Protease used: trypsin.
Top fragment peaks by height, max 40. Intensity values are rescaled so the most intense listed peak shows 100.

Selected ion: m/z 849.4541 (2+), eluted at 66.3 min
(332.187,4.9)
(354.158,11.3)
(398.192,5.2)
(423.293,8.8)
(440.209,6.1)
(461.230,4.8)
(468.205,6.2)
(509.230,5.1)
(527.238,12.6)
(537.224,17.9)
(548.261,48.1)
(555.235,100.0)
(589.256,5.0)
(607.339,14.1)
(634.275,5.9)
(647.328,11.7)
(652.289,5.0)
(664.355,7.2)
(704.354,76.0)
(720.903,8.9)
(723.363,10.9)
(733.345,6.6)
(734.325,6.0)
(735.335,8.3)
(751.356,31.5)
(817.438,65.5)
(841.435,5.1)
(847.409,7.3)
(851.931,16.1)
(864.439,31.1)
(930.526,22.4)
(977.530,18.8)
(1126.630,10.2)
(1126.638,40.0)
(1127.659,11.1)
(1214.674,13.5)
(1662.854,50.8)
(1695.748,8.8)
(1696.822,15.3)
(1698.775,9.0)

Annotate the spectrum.
y4 332.187, y5 +E 461.230, y6 +S 548.261, y7 +V 647.328, y8 +G 704.354, y9 +L 817.438, y10 +I 930.526, y12 +PV 1126.638, y13++ +S 607.339, y14++ +N 664.355, y15++ +L 720.903, b3-NH3 354.158, b4-NH3 468.205, b5-NH3 555.235, b6-NH3 652.289, b7-NH3 751.356, b8-NH3 864.439, b9-NH3 977.530, internal PVIL 423.293

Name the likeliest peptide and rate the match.
QELNSPVILGVSEGAGK (secure)